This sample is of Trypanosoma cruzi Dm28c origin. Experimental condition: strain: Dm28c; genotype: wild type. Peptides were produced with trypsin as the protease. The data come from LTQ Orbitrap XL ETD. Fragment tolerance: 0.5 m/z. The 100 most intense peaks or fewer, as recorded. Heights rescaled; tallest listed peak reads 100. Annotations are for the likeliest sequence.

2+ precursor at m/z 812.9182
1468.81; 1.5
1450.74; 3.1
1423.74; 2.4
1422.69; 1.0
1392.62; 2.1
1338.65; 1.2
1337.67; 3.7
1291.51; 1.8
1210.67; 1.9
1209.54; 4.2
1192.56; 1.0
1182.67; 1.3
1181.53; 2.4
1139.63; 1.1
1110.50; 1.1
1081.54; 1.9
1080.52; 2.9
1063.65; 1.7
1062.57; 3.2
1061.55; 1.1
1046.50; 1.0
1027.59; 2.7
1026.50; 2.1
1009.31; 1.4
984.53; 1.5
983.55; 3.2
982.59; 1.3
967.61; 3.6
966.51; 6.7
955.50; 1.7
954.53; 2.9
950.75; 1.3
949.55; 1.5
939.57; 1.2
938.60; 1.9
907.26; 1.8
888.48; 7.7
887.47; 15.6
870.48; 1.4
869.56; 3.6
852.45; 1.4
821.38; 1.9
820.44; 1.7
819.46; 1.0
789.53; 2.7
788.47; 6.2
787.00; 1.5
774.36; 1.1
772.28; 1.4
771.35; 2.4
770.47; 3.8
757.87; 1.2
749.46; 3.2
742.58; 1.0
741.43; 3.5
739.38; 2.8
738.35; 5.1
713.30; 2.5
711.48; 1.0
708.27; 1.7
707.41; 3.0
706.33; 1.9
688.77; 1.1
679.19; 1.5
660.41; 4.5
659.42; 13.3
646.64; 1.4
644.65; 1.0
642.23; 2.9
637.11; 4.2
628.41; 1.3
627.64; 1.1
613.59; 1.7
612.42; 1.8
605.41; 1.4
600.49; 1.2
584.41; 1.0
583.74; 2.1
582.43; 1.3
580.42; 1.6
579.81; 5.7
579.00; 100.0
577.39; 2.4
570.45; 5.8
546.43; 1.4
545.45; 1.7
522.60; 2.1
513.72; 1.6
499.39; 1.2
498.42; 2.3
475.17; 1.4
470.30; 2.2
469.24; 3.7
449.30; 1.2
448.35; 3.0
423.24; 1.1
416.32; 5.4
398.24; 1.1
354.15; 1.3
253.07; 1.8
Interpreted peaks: y9++ (579.00) | y7 (887.47) | y5 (659.42) | y7 isotope (888.48) | b8 (966.51) | y6 (788.47) | y3 (416.32) | b6 (738.35) | y5 isotope (660.41) | b10 (1209.54) | y6-H2O (770.47) | b11 (1337.67) | b4 (469.24) | b8 isotope (967.61) | y7-H2O (869.56) | b9-H2O (1062.57) | b12 (1450.74) | b9 (1080.52) | b6 isotope (739.38) | y6 isotope (789.53) | y8-NH3 (1026.50) | b9 isotope (1081.54) | b10 isotope (1210.67) | b9-H2O isotope (1063.65) | b11 isotope (1338.65)
Interpretation: [Gln->pyro-Glu]-QLEDLRVENEQLR, probability 0.99
Molecular formula: C68H113N21O25
Backbone bonds with an ion: 8 of 12
Protein match: Flagellar attachment zone protein 1 conserved domain-containing protein (C4B63_49g71, A0A2V2V4Z1)
Observed mass: 1623.822 Da
Stretches of unproven order: Q1-D4, L5-R6